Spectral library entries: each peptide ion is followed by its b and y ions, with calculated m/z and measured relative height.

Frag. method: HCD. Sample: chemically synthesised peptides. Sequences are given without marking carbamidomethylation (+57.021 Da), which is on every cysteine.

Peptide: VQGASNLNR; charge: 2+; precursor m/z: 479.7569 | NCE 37
'175.119': 9 y_1;
'228.134': 13 b_2;
'285.156': 5 b_3;
'289.162': 7 y_2;
'402.246': 6 y_3;
'443.225': 2 b_5;
'516.289': 7 y_4;
'603.321': 16 y_5;
'674.358': 10 y_6;
'731.379': 100 y_7;
'859.438': 6 y_8

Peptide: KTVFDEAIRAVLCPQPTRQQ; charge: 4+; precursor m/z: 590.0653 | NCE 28
'147.076': 7 y_1;
'315.172': 13 y_5++;
'427.728': 12 y_7++;
'501.938': 1 b_13+++;
'530.793': 1 b_9++;
'532.284': 3 y_4;
'566.311': 6 b_10++;
'589.649': 11 y_15+++;
'591.314': 2 b_5;
'615.846': 23 b_11++;
'629.337': 100 y_5;
'672.388': 53 b_12++;
'720.356': 1 b_6;
'737.728': 1 b_19+++;
'752.403': 84 b_13++;
'757.395': 3 y_6;
'791.393': 1 b_7;
'800.929': 2 b_14++;
'854.448': 6 y_7;
'864.959': 3 b_15++

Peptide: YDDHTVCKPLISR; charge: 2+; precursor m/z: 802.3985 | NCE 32
'175.119': 19 y_1;
'262.151': 17 y_2;
'375.235': 7 y_3;
'531.183': 27 b_4;
'585.372': 61 y_5;
'605.840': 51 y_10++;
'632.231': 36 b_5;
'663.353': 35 y_11++;
'713.467': 22 y_6;
'720.867': 9 y_12++;
'731.299': 10 b_6;
'873.497': 100 y_7;
'891.330': 6 b_7;
'972.566': 90 y_8;
'1019.425': 11 b_8;
'1073.614': 88 y_9

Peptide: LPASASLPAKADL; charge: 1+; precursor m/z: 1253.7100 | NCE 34
'211.144': 13 b_2;
'282.181': 13 b_3;
'369.213': 12 b_4;
'440.250': 13 b_5;
'446.261': 30 y_4;
'517.298': 9 y_5;
'527.282': 37 b_6;
'614.351': 100 y_6;
'640.366': 15 b_7;
'727.435': 11 y_7;
'808.456': 2 b_9;
'814.467': 4 y_8;
'885.504': 2 y_9;
'936.551': 3 b_10;
'972.536': 3 y_10;
'1007.588': 8 b_11;
'1043.573': 1 y_11;
'1122.615': 8 b_12

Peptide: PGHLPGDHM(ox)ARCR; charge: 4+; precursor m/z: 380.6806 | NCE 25
'146.574': 4 b_3++;
'155.081': 8 b_2;
'203.116': 4 b_4++;
'280.153': 3 b_6++;
'282.799': 12 y_6+++;
'292.140': 82 b_3;
'337.666': 6 b_7++;
'343.824': 2 b_10+++;
'372.499': 100 y_9+++;
'405.224': 25 b_4;
'406.196': 2 b_8++;
'410.194': 3 y_10+++;
'423.695': 26 y_6++;
'449.201': 7 b_12+++;
'455.880': 8 y_11+++;
'474.887': 16 y_12+++;
'481.208': 9 y_7++;
'509.719': 42 y_8++;
'558.245': 95 y_9++;
'614.787': 9 y_10++;
'674.326': 3 b_7

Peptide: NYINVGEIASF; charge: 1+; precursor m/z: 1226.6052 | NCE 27
'166.086': 1 y_1;
'253.118': 5 y_2;
'278.114': 45 b_2;
'324.155': 4 y_3;
'391.198': 66 b_3;
'437.239': 5 y_4;
'505.241': 63 b_4;
'566.282': 4 y_5;
'604.309': 100 b_5;
'623.304': 7 y_6;
'661.330': 13 b_6;
'722.372': 13 y_7;
'790.373': 56 b_7;
'836.415': 13 y_8;
'903.457': 36 b_8;
'949.499': 3 y_9;
'974.494': 25 b_9;
'1061.526': 8 b_10

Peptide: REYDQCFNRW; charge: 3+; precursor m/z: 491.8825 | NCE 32
'205.097': 12 y_1;
'286.151': 25 b_2;
'346.654': 4 b_5++;
'361.198': 10 y_2;
'426.669': 3 b_6++;
'449.214': 28 b_3;
'475.241': 62 y_3;
'564.241': 100 b_4;
'622.310': 85 y_4;
'635.275': 4 b_9++;
'692.300': 41 b_5;
'782.340': 36 y_5;
'852.331': 10 b_6

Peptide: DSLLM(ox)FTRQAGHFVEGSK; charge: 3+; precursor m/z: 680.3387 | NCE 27
'147.113': 20 y_1;
'203.066': 20 b_2;
'234.145': 13 y_2;
'291.166': 27 y_3;
'316.150': 33 b_3;
'402.206': 20 y_7++;
'420.209': 7 y_4;
'429.234': 13 b_4;
'519.277': 7 y_5;
'608.315': 13 y_11++;
'658.839': 13 y_12++;
'666.346': 20 y_6;
'687.335': 27 b_12++;
'732.373': 53 y_13++;
'760.869': 7 b_13++;
'805.891': 100 y_14++;
'810.404': 7 b_14++;
'860.426': 20 y_8;
'862.433': 87 y_15++;
'874.925': 13 b_15++;
'903.436': 7 b_16++;
'918.975': 27 y_16++;
'962.491': 13 y_17++;
'1236.604': 7 b_11

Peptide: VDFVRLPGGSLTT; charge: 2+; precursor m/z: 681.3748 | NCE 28
'120.066': 12 y_1;
'215.103': 21 b_2;
'221.113': 100 y_2;
'334.197': 4 y_3;
'362.171': 21 b_3;
'421.229': 1 y_4;
'461.239': 5 b_4;
'471.264': 1 b_9++;
'500.793': 3 y_10++;
'514.780': 30 b_10++;
'535.272': 1 y_6;
'571.322': 17 b_11++;
'574.327': 4 y_11++;
'617.341': 29 b_5;
'621.846': 71 b_12++;
'632.325': 49 y_7;
'730.425': 60 b_6;
'745.409': 10 y_8;
'827.477': 4 b_7;
'884.499': 8 b_8;
'901.510': 21 y_9;
'941.520': 11 b_9;
'1000.579': 13 y_10;
'1028.552': 58 b_10;
'1141.636': 93 b_11;
'1147.647': 12 y_11;
'1242.684': 5 b_12;
'1262.674': 4 y_12

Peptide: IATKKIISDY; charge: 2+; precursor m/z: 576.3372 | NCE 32
'182.081': 100 y_1;
'185.128': 70 b_2;
'297.108': 58 y_2;
'384.140': 28 y_3;
'484.277': 62 y_8++;
'485.800': 65 b_9++;
'519.795': 87 y_9++;
'542.366': 45 b_5;
'655.450': 49 b_6;
'738.403': 52 y_6;
'768.534': 46 b_7;
'866.498': 31 y_7;
'967.546': 76 y_8;
'970.593': 24 b_9;
'1038.583': 25 y_9